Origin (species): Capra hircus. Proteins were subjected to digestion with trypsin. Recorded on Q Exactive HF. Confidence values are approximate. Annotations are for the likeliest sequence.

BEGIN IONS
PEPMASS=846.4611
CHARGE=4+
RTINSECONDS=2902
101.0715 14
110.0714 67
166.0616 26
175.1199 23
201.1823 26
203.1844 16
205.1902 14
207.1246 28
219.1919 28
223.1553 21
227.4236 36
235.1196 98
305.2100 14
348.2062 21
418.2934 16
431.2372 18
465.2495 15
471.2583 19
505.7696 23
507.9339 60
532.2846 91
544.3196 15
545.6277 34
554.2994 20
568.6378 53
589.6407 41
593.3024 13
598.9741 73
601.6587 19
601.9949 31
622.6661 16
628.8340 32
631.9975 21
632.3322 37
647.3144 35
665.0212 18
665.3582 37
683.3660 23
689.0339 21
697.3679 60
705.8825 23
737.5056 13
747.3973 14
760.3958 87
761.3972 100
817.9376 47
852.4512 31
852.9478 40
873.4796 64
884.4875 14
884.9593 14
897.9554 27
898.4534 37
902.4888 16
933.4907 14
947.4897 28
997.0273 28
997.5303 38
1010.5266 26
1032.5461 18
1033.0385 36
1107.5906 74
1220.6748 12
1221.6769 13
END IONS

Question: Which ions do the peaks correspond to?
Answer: {"175.1199": "y1", "431.2372": "y5", "532.2846": "y6", "647.3144": "y7", "760.3958": "y8", "873.4796": "y9", "1010.5266": "y10", "505.7696": "y10²⁺", "1107.5906": "y11", "554.2994": "y11²⁺", "1220.6748": "y12", "737.5056": "b1", "628.8340": "b5²⁺", "697.3679": "b6²⁺", "465.2495": "b6³⁺", "761.3972": "b7²⁺", "507.9339": "b7³⁺", "817.9376": "b8²⁺", "545.6277": "b8³⁺", "897.9554": "b9²⁺", "598.9741": "b9³⁺", "947.4897": "b10²⁺", "631.9975": "b10³⁺", "997.0273": "b11²⁺", "665.0212": "b11³⁺", "1032.5461": "b12²⁺", "207.1246": "int PH-CO", "235.1196": "int PH", "101.0715": "imm. Q", "110.0714": "imm. H", "305.2100": "intact tag", "632.3322": "b10³⁺ M+1", "665.3582": "b11³⁺ M+1", "898.4534": "b9²⁺ M+1", "997.5303": "b11²⁺ M+1", "1221.6769": "y12 M+1"}

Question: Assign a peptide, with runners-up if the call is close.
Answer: [iTRAQ8plex]-K[iTRAQ8plex]TC[Carbamidomethyl]EEHQLC[Carbamidomethyl]VVAVLPHILDTGAAGR
Reliability: very high, 99%

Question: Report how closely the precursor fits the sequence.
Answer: m/z (calc) = 846.4600; error = +1.2 ppm.